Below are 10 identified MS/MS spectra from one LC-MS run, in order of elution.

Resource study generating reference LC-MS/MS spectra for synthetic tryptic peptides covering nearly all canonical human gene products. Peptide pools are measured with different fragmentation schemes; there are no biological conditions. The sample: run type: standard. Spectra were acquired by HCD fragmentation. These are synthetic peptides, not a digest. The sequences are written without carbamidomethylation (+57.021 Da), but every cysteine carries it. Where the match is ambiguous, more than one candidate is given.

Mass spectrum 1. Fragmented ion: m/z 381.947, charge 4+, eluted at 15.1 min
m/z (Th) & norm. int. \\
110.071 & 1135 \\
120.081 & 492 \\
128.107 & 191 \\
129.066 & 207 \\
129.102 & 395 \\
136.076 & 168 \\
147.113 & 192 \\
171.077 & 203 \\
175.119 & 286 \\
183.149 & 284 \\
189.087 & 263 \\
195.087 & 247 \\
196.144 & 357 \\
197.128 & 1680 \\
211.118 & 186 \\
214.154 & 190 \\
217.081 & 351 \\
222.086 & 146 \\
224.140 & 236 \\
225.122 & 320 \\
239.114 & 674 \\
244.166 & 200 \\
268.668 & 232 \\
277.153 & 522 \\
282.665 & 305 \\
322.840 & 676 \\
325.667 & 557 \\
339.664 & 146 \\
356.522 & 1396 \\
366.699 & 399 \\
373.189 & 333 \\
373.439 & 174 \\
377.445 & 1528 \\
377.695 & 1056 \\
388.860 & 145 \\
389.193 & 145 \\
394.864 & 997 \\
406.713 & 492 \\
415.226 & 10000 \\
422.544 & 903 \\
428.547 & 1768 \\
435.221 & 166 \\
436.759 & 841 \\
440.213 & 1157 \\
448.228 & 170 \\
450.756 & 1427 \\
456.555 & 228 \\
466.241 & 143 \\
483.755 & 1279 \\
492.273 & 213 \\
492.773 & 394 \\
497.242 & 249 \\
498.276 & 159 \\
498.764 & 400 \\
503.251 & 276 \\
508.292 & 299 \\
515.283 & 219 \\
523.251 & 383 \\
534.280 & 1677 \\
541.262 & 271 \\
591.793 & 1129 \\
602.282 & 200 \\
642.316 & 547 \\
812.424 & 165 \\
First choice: QLTDTHPIQRCR 0.99
Share of listed intensity explained: 69%
Order taken from the database: I8-C11
Identified fragments: 110.071 immonium H | 175.119 y1 | 189.087 internal TD-CO | 211.118 internal TH-CO | 214.154 a2 | 217.081 internal TD | 224.140 b2-H2O | 225.122 b2-NH3 | 239.114 internal TH | 277.153 y6+++ | 322.840 y7+++ | 339.664 b6-H2O++ | 356.522 y8+++ | 366.699 y5++ | 377.445 prec-H2O++++ | 377.695 prec-NH3++++ | 394.864 y9+++ | 406.713 y6-NH3++ | 415.226 y6++ | 428.547 y10+++ | 440.213 b4-H2O | 466.241 y11+++ | 483.755 y7++ | 534.280 y8++ | 541.262 b5-H2O | 591.793 y9++ | 602.282 y4-NH3 | 642.316 y10++ | 812.424 y6-NH3

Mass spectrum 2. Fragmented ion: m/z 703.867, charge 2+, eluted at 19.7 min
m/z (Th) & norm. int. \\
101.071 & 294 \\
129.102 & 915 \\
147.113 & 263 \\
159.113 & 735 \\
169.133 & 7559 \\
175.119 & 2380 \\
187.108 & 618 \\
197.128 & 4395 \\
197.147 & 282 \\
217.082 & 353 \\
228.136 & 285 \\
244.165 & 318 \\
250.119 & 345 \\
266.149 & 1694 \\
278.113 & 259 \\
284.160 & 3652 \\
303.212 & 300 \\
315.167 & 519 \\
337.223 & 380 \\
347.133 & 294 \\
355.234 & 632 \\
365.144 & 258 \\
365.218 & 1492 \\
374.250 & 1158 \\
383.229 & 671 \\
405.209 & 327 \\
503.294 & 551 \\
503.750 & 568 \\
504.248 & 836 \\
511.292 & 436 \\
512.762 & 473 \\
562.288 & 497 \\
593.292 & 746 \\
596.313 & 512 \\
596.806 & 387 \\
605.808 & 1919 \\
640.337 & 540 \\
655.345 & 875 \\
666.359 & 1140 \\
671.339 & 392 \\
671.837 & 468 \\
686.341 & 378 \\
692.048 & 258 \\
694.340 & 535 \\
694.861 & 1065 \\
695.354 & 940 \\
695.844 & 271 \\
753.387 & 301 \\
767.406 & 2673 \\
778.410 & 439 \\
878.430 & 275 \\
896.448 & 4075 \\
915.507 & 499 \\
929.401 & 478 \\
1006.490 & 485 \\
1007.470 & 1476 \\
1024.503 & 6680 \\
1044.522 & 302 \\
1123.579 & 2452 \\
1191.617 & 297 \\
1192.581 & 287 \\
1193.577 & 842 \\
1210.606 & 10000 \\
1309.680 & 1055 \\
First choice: PVSVQETYEAKR 0.99
Share of listed intensity explained: 87%
Order taken from the database: none
Identified fragments: 101.071 immonium Q | 159.113 internal VS-CO | 169.133 a2 | 175.119 y1 | 187.108 internal VS | 197.128 b2 | 228.136 internal VQ | 266.149 b3-H2O | 284.160 b3 | 303.212 y2 | 315.167 internal SVQ | 355.234 a4 | 365.218 b4-H2O | 374.250 y3 | 383.229 b4 | 503.294 y4 | 503.750 y8-H2O++ | 504.248 y8-NH3++ | 511.292 b5 | 512.762 y8++ | 562.288 y9++ | 596.806 y10-H2O++ | 605.808 y10++ | 640.337 b6 | 655.345 y11++ | 666.359 y5 | 694.861 prec-H2O++ | 695.354 prec-NH3++ | 767.406 y6 | 878.430 y7-H2O | 896.448 y7 | 1006.490 y8-H2O | 1007.470 y8-NH3 | 1024.503 y8 | 1123.579 y9 | 1192.581 y10-H2O | 1193.577 y10-NH3 | 1210.606 y10 | 1309.680 y11

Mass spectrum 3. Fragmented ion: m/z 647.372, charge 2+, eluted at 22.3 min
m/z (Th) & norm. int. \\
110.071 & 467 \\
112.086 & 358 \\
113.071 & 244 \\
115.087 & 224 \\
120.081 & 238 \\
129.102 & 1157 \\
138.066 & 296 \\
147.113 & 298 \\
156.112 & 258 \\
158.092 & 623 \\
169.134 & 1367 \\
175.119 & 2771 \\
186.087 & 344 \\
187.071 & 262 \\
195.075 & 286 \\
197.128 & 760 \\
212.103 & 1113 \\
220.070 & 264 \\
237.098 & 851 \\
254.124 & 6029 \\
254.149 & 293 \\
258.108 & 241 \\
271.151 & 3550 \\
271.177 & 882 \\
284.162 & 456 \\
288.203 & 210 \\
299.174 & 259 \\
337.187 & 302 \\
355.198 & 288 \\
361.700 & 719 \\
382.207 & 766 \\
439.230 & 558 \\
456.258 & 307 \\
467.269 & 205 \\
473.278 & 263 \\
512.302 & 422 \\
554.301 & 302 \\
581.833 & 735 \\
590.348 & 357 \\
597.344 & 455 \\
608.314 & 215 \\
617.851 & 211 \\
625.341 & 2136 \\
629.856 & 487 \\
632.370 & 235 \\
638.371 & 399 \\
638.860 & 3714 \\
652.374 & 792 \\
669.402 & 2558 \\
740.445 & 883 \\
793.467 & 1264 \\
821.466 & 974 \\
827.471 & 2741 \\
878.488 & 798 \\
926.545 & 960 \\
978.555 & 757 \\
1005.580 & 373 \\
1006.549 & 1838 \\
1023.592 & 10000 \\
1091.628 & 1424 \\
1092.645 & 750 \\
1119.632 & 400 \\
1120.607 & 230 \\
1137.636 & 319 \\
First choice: NRPVSAPVGQLR 0.99
Share of listed intensity explained: 84%
Order taken from the database: none
Identified fragments: 112.086 immonium R-NH3 | 158.092 y1-NH3 | 169.134 internal PV-CO | 175.119 y1 | 186.087 internal GQ | 197.128 internal PV | 254.124 b2-NH3 | 254.149 internal PVG | 271.151 b2 | 271.177 y2-NH3 | 284.162 internal PVS | 288.203 y2 | 355.198 internal PVSA | 361.700 b7++ | 382.207 internal PVGQ | 456.258 y4-NH3 | 467.269 b4 | 473.278 y4 | 512.302 y10++ | 554.301 b5 | 581.833 y11-NH3++ | 590.348 y11++ | 597.344 a6 | 608.314 b6-NH3 | 625.341 b6 | 638.371 prec-H2O++ | 638.860 prec-NH3++ | 652.374 y6-NH3 | 669.402 y6 | 740.445 y7 | 793.467 a8 | 821.466 b8 | 827.471 y8 | 878.488 b9 | 926.545 y9 | 1005.580 y10-H2O | 1006.549 b10 | 1023.592 y10 | 1091.628 a11 | 1119.632 b11

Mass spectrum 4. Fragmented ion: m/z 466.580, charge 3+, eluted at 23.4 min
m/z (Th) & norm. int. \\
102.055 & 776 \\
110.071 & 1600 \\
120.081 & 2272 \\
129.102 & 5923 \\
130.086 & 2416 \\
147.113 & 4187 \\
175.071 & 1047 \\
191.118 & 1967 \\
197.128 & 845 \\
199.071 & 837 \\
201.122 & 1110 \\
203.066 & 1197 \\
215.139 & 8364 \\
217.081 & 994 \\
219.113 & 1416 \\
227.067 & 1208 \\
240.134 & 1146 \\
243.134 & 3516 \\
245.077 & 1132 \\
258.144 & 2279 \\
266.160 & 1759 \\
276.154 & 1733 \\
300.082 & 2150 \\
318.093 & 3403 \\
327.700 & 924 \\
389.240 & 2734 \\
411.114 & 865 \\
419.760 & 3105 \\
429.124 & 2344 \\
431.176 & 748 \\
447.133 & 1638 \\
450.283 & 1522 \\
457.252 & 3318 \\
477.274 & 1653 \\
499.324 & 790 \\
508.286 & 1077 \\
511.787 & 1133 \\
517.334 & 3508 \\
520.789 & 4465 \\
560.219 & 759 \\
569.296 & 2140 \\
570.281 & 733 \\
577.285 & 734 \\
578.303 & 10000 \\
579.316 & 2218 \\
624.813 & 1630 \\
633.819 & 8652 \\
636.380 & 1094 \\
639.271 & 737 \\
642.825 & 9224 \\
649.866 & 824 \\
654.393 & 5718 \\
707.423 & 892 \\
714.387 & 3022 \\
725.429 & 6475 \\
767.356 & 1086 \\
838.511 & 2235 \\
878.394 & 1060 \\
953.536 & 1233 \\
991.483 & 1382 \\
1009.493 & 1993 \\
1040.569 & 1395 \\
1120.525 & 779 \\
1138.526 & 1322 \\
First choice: IEDSDLAHKLEK 0.99
Share of listed intensity explained: 80%
Order taken from the database: none
Identified fragments: 102.055 immonium E | 110.071 immonium H | 129.102 y1-H2O | 130.086 y1-NH3 | 147.113 y1 | 175.071 internal DS-CO | 203.066 internal DS | 215.139 a2 | 217.081 internal ED-CO | 227.067 internal ED-H2O | 243.134 b2 | 245.077 internal ED | 258.144 y2-H2O | 266.160 internal HK | 276.154 y2 | 300.082 internal DSD-H2O | 318.093 internal DSD | 327.700 y5++ | 389.240 y3 | 419.760 y7++ | 431.176 internal DSDL | 447.133 internal EDSD | 450.283 internal LAHK | 477.274 y8++ | 499.324 y4-H2O | 508.286 internal HKLE | 511.787 y9-H2O++ | 517.334 y4 | 520.789 y9++ | 560.219 b5 | 569.296 y10-H2O++ | 578.303 y10++ | 633.819 y11-H2O++ | 636.380 y5-H2O | 642.825 y11++ | 654.393 y5 | 707.423 y6-H2O | 725.429 y6 | 838.511 y7 | 953.536 y8 | 991.483 b9-H2O | 1009.493 b9 | 1040.569 y9

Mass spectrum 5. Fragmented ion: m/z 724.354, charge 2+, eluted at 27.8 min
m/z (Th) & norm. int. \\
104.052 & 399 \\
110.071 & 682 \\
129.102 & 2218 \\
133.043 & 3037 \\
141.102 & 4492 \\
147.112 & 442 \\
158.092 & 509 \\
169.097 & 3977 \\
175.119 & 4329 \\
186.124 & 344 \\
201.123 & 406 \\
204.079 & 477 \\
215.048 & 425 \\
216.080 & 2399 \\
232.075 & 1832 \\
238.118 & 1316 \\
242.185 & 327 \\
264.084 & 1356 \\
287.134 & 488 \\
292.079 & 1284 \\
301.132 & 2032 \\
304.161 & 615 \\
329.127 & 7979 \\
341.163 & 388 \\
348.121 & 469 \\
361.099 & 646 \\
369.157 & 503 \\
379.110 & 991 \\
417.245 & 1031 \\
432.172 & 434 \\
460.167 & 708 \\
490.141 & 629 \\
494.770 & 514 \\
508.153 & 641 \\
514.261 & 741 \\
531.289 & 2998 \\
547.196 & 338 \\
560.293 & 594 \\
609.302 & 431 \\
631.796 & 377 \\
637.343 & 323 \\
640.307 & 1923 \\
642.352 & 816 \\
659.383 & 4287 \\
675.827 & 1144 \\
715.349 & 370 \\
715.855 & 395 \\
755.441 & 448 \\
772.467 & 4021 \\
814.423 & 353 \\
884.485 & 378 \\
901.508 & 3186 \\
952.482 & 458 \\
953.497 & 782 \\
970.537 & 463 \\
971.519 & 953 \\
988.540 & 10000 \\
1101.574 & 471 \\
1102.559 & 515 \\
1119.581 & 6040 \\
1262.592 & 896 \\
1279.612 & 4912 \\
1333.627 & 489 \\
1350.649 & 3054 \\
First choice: PACMSEIKNLER 0.99
Share of listed intensity explained: 88%
Order taken from the database: none
Identified fragments: 104.052 immonium M | 133.043 immonium C(cam) | 141.102 a2 | 158.092 y1-NH3 | 169.097 b2 | 175.119 y1 | 204.079 internal AC-CO | 232.075 internal AC | 242.185 internal IK | 264.084 internal CM-CO | 287.134 y2-NH3 | 292.079 internal CM | 301.132 a3 | 304.161 y2 | 329.127 b3 | 348.121 internal MSE | 361.099 internal CMS-H2O | 379.110 internal CMS | 417.245 y3 | 432.172 a4 | 460.167 b4 | 494.770 y8++ | 508.153 internal CMSE | 514.261 y4-NH3 | 531.289 y4 | 547.196 b5 | 560.293 y9++ | 631.796 y10-NH3++ | 640.307 y10++ | 642.352 y5-NH3 | 659.383 y5 | 675.827 y11++ | 715.349 prec-H2O++ | 715.855 prec-H2O++ isotope | 755.441 y6-NH3 | 772.467 y6 | 884.485 y7-NH3 | 901.508 y7 | 970.537 y8-H2O | 971.519 y8-NH3 | 988.540 y8 | 1101.574 y9-H2O | 1102.559 y9-NH3 | 1119.581 y9 | 1262.592 y10-NH3 | 1279.612 y10 | 1333.627 y11-NH3 | 1350.649 y11

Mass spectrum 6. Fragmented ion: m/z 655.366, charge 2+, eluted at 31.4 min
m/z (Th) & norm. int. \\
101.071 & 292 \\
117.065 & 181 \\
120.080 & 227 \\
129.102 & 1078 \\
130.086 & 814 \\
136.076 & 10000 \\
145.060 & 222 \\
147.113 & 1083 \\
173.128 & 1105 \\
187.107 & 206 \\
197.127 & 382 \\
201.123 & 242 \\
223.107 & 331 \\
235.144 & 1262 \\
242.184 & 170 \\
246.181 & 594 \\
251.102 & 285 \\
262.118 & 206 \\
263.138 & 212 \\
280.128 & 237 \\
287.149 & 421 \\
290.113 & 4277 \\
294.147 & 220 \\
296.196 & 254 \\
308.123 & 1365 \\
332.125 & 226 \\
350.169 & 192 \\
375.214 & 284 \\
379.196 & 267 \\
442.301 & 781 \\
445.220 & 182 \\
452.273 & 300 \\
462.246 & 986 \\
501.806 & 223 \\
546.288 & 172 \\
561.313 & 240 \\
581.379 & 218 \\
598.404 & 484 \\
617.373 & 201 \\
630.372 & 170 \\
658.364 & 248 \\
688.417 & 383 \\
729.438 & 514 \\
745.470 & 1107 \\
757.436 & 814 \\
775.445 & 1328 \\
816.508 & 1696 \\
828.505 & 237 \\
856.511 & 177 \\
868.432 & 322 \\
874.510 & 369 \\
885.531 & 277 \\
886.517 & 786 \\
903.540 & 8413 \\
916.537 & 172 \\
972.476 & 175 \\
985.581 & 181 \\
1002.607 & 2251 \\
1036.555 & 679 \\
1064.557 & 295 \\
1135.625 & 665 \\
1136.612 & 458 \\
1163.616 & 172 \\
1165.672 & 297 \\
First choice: GSYVSAFRPVVK 0.99
Share of listed intensity explained: 83%
Order taken from the database: G1-S2, P9-V10
Identified fragments: 117.065 a2 | 120.080 immonium F | 129.102 y1-H2O | 130.086 y1-NH3 | 136.076 immonium Y | 145.060 b2 | 147.113 y1 | 187.107 internal VS | 197.127 internal PV | 223.107 internal SY-CO | 235.144 internal YV-CO | 246.181 y2 | 251.102 internal SY | 263.138 internal YV | 280.128 a3 | 290.113 b3-H2O | 296.196 internal PVV | 308.123 b3 | 350.169 internal SYV | 375.214 internal AFR | 442.301 y4 | 452.273 y8++ | 462.246 internal SAFR | 501.806 y9++ | 581.379 y5-NH3 | 598.404 y5 | 745.470 y6 | 816.508 y7 | 868.432 b8 | 885.531 y8-H2O | 886.517 y8-NH3 | 903.540 y8 | 985.581 y9-NH3 | 1002.607 y9 | 1036.555 a10 | 1064.557 b10 | 1135.625 a11 | 1163.616 b11 | 1165.672 y10

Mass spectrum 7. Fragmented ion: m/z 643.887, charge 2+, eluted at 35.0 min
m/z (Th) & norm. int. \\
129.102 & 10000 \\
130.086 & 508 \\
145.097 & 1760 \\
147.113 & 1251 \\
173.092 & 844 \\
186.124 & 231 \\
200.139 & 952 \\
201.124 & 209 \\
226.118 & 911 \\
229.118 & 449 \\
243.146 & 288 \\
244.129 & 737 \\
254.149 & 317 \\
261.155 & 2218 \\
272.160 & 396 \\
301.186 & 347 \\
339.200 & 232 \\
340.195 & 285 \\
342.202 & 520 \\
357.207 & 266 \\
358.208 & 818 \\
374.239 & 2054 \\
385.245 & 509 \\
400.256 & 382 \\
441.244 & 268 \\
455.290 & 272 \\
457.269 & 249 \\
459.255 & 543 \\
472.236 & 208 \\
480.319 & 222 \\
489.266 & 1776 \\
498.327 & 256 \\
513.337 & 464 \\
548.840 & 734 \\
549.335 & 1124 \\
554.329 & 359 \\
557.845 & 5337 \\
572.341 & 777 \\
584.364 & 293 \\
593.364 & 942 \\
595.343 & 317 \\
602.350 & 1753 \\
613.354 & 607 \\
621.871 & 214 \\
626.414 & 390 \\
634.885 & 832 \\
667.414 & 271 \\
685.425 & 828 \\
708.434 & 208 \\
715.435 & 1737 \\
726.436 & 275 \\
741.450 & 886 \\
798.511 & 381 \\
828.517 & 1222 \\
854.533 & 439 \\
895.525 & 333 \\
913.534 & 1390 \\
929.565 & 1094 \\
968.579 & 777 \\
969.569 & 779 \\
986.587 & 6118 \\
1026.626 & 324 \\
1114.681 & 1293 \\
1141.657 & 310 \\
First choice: TAKGTLLLDLNK 0.99
Share of listed intensity explained: 90%
Order taken from the database: none
Identified fragments: 129.102 y1-H2O | 130.086 y1-NH3 | 145.097 a2 | 147.113 y1 | 173.092 b2 | 186.124 internal KG | 200.139 internal AK | 201.124 internal LD-CO | 229.118 internal LD | 243.146 y2-H2O | 244.129 y2-NH3 | 254.149 internal GTL-H2O | 261.155 y2 | 272.160 internal GTL | 301.186 b3 | 340.195 b4-H2O | 342.202 internal LLD | 358.208 b4 | 374.239 y3 | 385.245 internal GTLL | 400.256 internal KGTL | 441.244 b5-H2O | 455.290 internal LLLD | 457.269 b9++ | 459.255 b5 | 472.236 y4-NH3 | 489.266 y4 | 548.840 y10-H2O++ | 549.335 y10-NH3++ | 554.329 b6-H2O | 557.845 y10++ | 572.341 b6 | 593.364 y11++ | 602.350 y5 | 634.885 prec-H2O++ | 667.414 b7-H2O | 685.425 b7 | 715.435 y6 | 798.511 b8 | 828.517 y7 | 895.525 b9-H2O | 913.534 b9 | 929.565 y8 | 968.579 y9-H2O | 969.569 y9-NH3 | 986.587 y9 | 1026.626 b10 | 1114.681 y10

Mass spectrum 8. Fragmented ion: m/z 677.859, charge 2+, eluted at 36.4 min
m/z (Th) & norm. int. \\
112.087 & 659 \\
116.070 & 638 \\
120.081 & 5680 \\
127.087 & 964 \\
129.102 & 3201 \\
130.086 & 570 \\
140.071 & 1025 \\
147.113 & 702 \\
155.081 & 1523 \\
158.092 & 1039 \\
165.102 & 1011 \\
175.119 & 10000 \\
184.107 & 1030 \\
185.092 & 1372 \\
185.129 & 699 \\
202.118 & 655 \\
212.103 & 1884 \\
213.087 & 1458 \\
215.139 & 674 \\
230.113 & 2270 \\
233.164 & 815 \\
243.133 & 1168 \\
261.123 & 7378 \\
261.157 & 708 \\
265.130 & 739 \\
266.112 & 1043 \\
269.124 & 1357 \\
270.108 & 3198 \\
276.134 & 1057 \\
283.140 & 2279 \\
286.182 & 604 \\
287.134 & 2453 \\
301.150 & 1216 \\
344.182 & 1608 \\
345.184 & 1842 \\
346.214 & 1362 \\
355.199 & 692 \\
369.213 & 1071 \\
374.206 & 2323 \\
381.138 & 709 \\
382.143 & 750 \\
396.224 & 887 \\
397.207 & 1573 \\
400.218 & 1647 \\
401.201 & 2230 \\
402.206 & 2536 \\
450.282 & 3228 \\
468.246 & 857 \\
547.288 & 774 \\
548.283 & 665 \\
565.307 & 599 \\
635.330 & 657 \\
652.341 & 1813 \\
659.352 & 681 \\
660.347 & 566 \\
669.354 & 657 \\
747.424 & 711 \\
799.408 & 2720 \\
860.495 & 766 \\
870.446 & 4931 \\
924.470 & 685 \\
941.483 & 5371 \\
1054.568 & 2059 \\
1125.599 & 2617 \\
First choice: QTALAAFSDFKR 0.99
Share of listed intensity explained: 50%
Order taken from the database: Q1-T2, F10-K11
Identified fragments: 112.087 immonium R-NH3 | 120.081 immonium F | 158.092 y1-NH3 | 175.119 y1 | 185.129 internal AL | 202.118 a2 | 212.103 b2-H2O | 213.087 b2-NH3 | 230.113 b2 | 283.140 b3-H2O | 301.150 b3 | 396.224 b4-H2O | 397.207 b4-NH3 | 450.282 y3 | 468.246 b5-NH3 | 548.283 y4-NH3 | 565.307 y4 | 652.341 y5 | 799.408 y6 | 870.446 y7 | 941.483 y8 | 1054.568 y9 | 1125.599 y10

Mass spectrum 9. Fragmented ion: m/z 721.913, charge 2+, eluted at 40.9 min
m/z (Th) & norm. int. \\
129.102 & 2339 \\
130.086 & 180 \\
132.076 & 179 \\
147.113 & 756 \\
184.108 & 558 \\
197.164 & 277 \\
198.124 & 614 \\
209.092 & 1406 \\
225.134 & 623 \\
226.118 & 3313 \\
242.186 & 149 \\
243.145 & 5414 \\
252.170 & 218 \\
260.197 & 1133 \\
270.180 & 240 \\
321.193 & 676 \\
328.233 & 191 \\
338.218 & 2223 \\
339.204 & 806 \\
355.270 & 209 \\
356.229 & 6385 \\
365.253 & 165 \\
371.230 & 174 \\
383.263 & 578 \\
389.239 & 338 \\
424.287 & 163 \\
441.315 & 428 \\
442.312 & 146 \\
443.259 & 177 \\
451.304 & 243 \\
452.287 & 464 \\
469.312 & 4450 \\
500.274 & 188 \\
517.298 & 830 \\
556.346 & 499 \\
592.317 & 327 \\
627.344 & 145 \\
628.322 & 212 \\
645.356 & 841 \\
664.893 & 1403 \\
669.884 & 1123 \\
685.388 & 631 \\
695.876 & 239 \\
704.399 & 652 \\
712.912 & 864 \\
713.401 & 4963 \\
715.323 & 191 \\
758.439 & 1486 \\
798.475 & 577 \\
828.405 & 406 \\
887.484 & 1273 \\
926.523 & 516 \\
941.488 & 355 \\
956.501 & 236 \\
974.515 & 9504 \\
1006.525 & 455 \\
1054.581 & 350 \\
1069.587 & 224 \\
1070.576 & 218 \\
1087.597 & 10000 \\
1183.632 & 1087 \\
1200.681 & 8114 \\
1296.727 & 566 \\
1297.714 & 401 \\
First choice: NKLISELQQELK 0.99
Share of listed intensity explained: 88%
Order taken from the database: none
Identified fragments: 129.102 y1-H2O | 130.086 y1-NH3 | 147.113 y1 | 225.134 b2-H2O | 226.118 b2-NH3 | 242.186 y2-H2O | 243.145 b2 | 260.197 y2 | 328.233 a3 | 338.218 b3-H2O | 339.204 b3-NH3 | 355.270 internal KLI | 356.229 b3 | 371.230 y3-H2O | 389.239 y3 | 441.315 a4 | 451.304 b4-H2O | 452.287 b4-NH3 | 469.312 b4 | 500.274 y4-NH3 | 517.298 y4 | 556.346 b5 | 592.317 b10++ | 627.344 y5-H2O | 645.356 y5 | 664.893 y11++ | 685.388 b6 | 712.912 prec-H2O++ | 713.401 prec-NH3++ | 758.439 y6 | 798.475 b7 | 887.484 y7 | 926.523 b8 | 956.501 y8-H2O | 974.515 y8 | 1054.581 b9 | 1069.587 y9-H2O | 1070.576 y9-NH3 | 1087.597 y9 | 1183.632 b10 | 1200.681 y10

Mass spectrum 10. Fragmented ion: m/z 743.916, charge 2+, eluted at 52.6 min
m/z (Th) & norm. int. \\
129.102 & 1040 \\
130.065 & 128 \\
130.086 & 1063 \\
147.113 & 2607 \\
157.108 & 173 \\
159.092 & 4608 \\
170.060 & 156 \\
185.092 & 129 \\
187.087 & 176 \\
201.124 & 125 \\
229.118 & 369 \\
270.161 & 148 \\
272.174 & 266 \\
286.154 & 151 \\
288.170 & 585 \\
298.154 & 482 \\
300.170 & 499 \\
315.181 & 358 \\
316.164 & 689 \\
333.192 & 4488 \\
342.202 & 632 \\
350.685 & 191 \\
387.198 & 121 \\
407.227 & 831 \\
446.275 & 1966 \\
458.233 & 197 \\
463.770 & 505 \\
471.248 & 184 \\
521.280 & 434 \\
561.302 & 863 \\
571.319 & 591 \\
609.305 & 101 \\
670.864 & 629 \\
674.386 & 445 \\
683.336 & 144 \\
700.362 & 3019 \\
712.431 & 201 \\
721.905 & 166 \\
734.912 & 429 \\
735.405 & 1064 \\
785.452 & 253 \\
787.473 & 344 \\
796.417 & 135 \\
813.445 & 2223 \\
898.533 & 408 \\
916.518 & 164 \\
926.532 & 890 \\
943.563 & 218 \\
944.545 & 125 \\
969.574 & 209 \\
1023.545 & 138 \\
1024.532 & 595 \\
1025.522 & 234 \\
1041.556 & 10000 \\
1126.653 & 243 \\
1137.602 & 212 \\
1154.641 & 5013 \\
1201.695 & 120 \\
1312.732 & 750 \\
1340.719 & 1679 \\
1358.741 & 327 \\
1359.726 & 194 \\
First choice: RETALEILDLWK 0.99
Share of listed intensity explained: 93%
Order taken from the database: R1-E2
Identified fragments: 129.102 y1-H2O | 130.086 y1-NH3 | 147.113 y1 | 159.092 immonium W | 201.124 internal LD-CO | 229.118 internal LD | 272.174 internal LW-CO | 286.154 b2 | 300.170 internal LW | 315.181 y2-H2O | 316.164 y2-NH3 | 333.192 y2 | 342.202 internal ILD | 350.685 b6++ | 387.198 b3 | 407.227 b7++ | 446.275 y3 | 458.233 b4 | 463.770 b8++ | 471.248 internal EILD | 521.280 b9++ | 561.302 y4 | 571.319 b5 | 670.864 b11++ | 674.386 y5 | 683.336 b6-NH3 | 700.362 b6 | 734.912 prec-H2O++ | 735.405 prec-NH3++ | 785.452 a7 | 787.473 y6 | 796.417 b7-NH3 | 813.445 b7 | 898.533 a8 | 916.518 y7 | 926.532 b8 | 1023.545 b9-H2O | 1024.532 b9-NH3 | 1041.556 b9 | 1126.653 a10 | 1154.641 b10 | 1312.732 a11 | 1340.719 b11